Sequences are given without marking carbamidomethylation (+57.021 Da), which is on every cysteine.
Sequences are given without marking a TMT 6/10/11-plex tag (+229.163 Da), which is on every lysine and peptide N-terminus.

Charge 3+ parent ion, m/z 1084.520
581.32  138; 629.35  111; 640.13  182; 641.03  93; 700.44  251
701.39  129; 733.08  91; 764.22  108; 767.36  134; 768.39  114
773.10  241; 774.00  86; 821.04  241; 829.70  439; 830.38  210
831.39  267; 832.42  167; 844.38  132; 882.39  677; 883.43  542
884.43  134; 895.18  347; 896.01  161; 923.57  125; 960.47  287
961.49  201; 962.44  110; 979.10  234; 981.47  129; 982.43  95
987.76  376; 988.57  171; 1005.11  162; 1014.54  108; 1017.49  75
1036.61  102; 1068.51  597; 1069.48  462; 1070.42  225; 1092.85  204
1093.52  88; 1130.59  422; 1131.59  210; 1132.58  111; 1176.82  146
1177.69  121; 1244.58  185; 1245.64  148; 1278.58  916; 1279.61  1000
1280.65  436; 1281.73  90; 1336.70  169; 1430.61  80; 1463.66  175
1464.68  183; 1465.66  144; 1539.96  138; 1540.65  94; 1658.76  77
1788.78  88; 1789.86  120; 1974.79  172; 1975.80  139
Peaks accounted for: y10 (1278.58); y6 (882.39); y8 (1068.51); y8 isotope (1069.48); b14(2+) (829.70); b9 (1130.59); b17(2+) (987.76); b15(2+) (895.18); b7 (960.47); b6 (831.39); b5 (700.44); b13(2+) (773.10); b9 isotope (1131.59); b19(2+) (1092.85); b7 isotope (961.49); b10 (1244.58); y12 isotope (1464.68); y12 (1463.66); b6 isotope (832.42); b10 isotope (1245.64); b21-18(2+) (1176.82); y4 (581.32); y5 (767.36); y7 (981.47); b5 isotope (701.39); b16(2+) (923.57); b15 isotope (1789.86); b4 (629.35); y7 isotope (982.43); b15 (1788.78); b8 (1017.49)
Interpretation: EAQAAMEGLNGQDLMGQPISVDWCFVR, 99%
Modified residues: only the fixed ones
Formula: C137[13C]4H220N37[15N]O44S3
Calculated mass: 3250.5412 Da
Neutral mass: 3250.538 Da
Residues whose order the peaks leave open: E1-A4, G11-D13, P18-I19, C24-R27

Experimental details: Sample organism: Homo sapiens. Sample details: fraction: 5. Digest: trypsin. The fragmentation method was CID, and the measurements were made on Orbitrap Fusion Lumos. Low-resolution MS/MS; allow 0.5 m/z on fragment masses.